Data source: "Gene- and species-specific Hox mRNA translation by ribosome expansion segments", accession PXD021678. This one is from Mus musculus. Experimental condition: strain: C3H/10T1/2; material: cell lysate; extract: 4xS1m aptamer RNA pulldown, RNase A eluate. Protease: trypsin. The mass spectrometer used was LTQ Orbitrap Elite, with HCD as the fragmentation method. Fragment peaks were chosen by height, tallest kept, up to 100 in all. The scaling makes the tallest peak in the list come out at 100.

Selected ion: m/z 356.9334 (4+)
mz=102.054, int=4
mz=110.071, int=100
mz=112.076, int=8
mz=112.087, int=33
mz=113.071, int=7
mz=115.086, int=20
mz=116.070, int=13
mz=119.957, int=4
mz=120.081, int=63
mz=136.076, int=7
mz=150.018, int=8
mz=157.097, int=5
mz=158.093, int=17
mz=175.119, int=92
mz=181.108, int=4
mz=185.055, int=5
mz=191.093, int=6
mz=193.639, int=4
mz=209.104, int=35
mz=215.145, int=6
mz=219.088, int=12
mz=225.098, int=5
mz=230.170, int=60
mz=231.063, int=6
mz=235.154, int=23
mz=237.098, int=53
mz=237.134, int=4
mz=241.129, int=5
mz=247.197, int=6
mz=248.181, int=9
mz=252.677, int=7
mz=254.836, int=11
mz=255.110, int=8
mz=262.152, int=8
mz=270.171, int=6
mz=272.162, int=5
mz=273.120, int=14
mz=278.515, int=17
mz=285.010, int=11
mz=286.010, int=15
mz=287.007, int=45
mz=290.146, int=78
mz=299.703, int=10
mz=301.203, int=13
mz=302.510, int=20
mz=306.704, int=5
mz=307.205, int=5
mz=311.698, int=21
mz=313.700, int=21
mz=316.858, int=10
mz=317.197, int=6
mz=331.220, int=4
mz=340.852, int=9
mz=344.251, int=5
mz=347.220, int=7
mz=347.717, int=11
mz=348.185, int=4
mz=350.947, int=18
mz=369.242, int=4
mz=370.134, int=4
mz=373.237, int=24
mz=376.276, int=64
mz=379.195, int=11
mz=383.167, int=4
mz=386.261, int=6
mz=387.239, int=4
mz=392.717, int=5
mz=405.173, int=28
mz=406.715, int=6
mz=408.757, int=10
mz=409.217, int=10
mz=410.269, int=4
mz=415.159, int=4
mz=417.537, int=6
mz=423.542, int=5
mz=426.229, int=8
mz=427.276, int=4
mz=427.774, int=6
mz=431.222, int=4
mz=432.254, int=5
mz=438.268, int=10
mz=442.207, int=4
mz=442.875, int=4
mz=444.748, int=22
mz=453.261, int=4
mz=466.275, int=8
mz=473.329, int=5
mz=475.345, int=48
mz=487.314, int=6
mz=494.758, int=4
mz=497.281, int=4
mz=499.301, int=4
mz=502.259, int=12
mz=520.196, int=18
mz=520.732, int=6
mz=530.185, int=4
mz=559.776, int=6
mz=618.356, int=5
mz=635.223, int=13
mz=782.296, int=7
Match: [+229.1629]-RTRFDDDDR, 99%
PTMs: a TMT 6/10/11-plex tag on the N-terminus; Monoisotopic mass: 1423.7007 Da; Cleavages seen: 8 of 8; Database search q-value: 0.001; Source protein: Lupus La protein homolog (Ssb, P32067); Position in protein: 376-384; Taxon: Mus musculus; Observed mass: 1423.704 Da; Order not fixed by the main ion series: none
Peak assignments:
ion	m/z
imm. R-17	112.087
imm. F	120.081
y1-17	158.093
y1	175.119
b1^2+	193.639
b3^3+	215.145
intact tag	230.170
y2-17	273.120
y2	290.146
b5^3+	302.510
b3-17^2+	313.700
b6^3+	340.852
b7^3+	379.195
b4-17^2+	387.239
y3	405.173
b8^3+	417.537
b5-17^2+	444.748
b5^2+	453.261
b2	487.314
b6-17^2+	502.259
y4	520.196
b7-17^2+	559.776
y5	635.223
y6	782.296